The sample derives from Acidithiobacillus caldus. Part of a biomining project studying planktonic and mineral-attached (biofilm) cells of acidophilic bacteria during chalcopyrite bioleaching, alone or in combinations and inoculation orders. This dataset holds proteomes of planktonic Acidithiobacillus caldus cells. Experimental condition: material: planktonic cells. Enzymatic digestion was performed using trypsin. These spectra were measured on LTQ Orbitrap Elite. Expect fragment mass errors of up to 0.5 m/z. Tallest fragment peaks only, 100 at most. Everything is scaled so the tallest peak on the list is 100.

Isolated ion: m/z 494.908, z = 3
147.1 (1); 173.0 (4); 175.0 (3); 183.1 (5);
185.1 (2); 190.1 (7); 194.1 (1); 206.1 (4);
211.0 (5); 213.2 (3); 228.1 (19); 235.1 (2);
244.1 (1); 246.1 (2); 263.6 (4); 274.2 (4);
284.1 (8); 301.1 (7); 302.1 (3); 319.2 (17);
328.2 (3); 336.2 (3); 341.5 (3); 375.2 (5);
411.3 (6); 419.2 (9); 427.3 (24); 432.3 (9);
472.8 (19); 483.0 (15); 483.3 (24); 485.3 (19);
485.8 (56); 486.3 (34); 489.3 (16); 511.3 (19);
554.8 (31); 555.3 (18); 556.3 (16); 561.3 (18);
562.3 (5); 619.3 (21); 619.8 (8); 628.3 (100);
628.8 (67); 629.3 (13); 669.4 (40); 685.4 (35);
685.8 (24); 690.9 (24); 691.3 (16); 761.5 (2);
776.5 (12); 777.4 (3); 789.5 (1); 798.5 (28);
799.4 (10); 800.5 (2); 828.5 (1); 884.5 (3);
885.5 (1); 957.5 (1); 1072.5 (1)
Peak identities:
175.0 → y1
206.1 → y3++
211.0 → b2-NH3
228.1 → b2
263.6 → y4++
274.2 → y2
328.2 → y5++
341.5 → y9+++
375.2 → b3
411.3 → y3
419.2 → y11+++
489.3 → prec-H2O+++
511.3 → y9++
554.8 → y10++
619.3 → y11-H2O++
628.3 → y11++
685.4 → y12++
828.5 → b8
884.5 → y8
885.5 → y8 M+1
957.5 → b9
1072.5 → b10
Proposed sequence: LNFSHGTAEDHVR
Confidence: near certain
Modifications: none
Formula: C63H95N21O21
Intensity explained: 34%
Bonds covered: 10 of 12
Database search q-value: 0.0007
Protein: Pyruvate kinase (BAE27_14755, A0A1E7YJ32)
Residues: 34-46
Precursor neutral mass: 1481.702 Da
Residues the ladder does not order: G6-A8